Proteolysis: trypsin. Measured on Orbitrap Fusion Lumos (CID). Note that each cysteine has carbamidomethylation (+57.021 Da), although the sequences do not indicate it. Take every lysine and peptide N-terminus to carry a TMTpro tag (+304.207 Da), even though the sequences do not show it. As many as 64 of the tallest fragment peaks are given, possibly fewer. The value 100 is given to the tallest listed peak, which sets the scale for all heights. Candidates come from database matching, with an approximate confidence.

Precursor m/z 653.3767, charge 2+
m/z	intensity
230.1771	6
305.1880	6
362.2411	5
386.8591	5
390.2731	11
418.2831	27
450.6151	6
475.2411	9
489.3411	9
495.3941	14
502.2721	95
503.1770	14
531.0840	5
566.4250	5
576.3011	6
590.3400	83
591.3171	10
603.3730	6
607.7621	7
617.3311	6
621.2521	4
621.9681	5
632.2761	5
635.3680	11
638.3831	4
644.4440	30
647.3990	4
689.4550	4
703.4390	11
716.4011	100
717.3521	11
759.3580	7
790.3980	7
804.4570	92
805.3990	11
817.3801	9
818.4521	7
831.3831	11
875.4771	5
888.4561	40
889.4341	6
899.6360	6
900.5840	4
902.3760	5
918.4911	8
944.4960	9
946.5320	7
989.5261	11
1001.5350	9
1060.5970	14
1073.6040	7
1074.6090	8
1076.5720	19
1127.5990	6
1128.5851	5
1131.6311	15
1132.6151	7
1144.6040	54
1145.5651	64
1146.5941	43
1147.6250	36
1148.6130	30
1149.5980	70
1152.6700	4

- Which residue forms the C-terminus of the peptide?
  That is arginine (R).

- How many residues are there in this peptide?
  Number of residues: 10.

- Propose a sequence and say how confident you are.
  IASLDAANAR
Estimated confidence: confident

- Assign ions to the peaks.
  [(418.2831, "b1"), (489.3411, "b2"), (502.2721, "y5"), (689.4550, "b4"), (804.4570, "b5"), (888.4561, "y9"), (946.5320, "b7"), (1060.5970, "b8"), (1131.6311, "b9")]

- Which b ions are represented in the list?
  b1, b2, b4, b5, b7, b8 and b9.